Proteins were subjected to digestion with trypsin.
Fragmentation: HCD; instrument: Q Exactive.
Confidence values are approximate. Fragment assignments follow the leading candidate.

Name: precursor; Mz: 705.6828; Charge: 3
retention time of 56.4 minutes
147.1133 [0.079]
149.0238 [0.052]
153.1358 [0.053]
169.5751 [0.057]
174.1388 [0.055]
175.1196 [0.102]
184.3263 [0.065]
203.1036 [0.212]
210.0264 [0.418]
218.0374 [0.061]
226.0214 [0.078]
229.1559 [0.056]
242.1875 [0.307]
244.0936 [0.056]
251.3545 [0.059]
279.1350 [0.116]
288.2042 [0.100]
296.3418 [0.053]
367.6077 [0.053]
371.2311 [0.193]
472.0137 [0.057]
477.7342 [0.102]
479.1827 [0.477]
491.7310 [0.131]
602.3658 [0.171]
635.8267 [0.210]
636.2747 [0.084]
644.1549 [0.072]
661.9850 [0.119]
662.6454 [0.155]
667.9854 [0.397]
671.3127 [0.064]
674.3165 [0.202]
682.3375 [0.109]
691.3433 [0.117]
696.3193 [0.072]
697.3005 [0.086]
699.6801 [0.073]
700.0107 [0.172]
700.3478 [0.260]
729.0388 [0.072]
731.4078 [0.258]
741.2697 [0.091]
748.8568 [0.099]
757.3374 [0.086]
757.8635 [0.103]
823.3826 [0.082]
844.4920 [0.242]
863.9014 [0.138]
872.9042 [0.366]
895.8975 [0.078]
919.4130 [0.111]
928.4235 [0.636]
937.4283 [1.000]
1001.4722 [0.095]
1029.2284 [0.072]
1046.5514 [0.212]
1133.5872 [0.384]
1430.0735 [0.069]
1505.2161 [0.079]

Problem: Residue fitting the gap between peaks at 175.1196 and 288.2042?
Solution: The step is 113.0846; leucine or isoleucine (L/I) has residue mass 113.0841 and matches it.

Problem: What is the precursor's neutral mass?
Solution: 2114.027 Da, from (m/z − 1.00728) × 3.

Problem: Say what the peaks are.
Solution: y1 175.1196; y2 288.2042; y5 602.3658; y6 731.4078; y7 844.4920; y9 1046.5514; y10 1133.5872; y11++ 635.8267; y12++ 700.3478; y13++ 757.8635; y15++ 872.9042; y16++ 937.4283; y17++ 1001.4722; y17+++ 667.9854; b2 242.1875; b3 371.2311; b8++ 491.7310; b11++ 636.2747; b13++ 757.3374; y12-H2O++ 691.3433; y13-H2O++ 748.8568; y15-H2O++ 863.9014; y16-H2O++ 928.4235; precursor-H2O+++ 699.6801; precursor-NH3+++ 700.0107; EN internal 244.0936

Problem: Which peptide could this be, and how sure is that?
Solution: LKETEDEHSSDLENSLIR - 99%